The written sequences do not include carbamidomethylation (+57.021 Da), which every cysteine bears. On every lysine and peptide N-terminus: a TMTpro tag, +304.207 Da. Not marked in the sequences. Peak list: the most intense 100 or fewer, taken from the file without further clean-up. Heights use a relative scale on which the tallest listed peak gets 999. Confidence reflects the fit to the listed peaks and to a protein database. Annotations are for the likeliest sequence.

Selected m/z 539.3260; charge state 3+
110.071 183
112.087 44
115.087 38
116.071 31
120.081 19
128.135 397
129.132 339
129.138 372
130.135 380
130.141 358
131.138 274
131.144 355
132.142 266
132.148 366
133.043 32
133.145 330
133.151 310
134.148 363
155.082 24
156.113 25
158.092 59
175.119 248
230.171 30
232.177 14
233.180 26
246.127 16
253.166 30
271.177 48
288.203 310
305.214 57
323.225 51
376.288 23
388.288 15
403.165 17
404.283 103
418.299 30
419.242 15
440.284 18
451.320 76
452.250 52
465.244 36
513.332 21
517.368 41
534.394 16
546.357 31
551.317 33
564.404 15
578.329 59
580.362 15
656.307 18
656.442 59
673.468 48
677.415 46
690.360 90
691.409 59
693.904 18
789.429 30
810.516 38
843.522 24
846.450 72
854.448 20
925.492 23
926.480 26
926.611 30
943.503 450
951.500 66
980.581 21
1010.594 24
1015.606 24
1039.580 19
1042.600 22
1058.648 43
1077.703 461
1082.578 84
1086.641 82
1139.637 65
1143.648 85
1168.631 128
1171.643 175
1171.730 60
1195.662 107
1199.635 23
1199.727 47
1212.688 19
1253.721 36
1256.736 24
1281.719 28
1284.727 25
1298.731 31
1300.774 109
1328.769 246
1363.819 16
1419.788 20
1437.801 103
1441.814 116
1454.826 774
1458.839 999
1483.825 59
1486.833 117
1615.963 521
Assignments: y1 +R at 175.12 | y2 +L at 288.20 | y5 +CLE at 690.36 | y6 +V at 789.43 | y7 +G at 846.45 | y8 +P at 943.50 | y10 +IR at 1212.69 | b1 +V at 404.28 | b2 +I at 517.37 | b3 +R at 673.47 | b6 +PGV at 926.61 | b7 +C at 1086.64 | b8 +L at 1199.73 | b9 +E at 1328.77 | y1-17 at 158.09 | y2-17 at 271.18 | y8-18 at 925.49 | y8-17 at 926.48 | y9-17 at 1082.58 | y10-17 at 1195.66 | b3-17 at 656.44 | b5-17 at 810.52 | a1 at 376.29 | a7 at 1058.65 | a8 at 1171.73 | a9 at 1300.77 | parent at 1615.96 | int CLE at 403.17 | int PGVCLE at 656.31 | imm(R-17) at 112.09 | imm(C(cam)) at 133.04 | intact tag at 305.21 | reporter ion at 128.14 | reporter ion at 129.13 | reporter ion at 129.14 | reporter ion at 130.14 | reporter ion at 130.14 | reporter ion at 131.14 | reporter ion at 131.14 | reporter ion at 132.14 | reporter ion at 132.15 | reporter ion at 133.15 | reporter ion at 133.15 | reporter ion at 134.15
Proposed peptides:
1) VIRPGVCLELR 99%
PTMs: only the fixed ones | Theoretical neutral mass: 1614.9564 Da | Precursor mass error: -0.2 ppm | Backbone bonds with an ion: 10 of 10 | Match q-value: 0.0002 | Protein's organism: Rattus norvegicus | Residues the ladder does not order: none

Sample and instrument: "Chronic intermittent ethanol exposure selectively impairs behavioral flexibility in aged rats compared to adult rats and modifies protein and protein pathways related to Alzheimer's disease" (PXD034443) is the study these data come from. The sample was sourced from Rattus norvegicus. Recorded for this sample: material: hippocampus; time: aged (70 weeks old at start); tmt mix: ethanol gavage and water gavage rats; fraction: 12. Enzyme used for proteolysis: trypsin. Acquisition instrument: Q Exactive HF.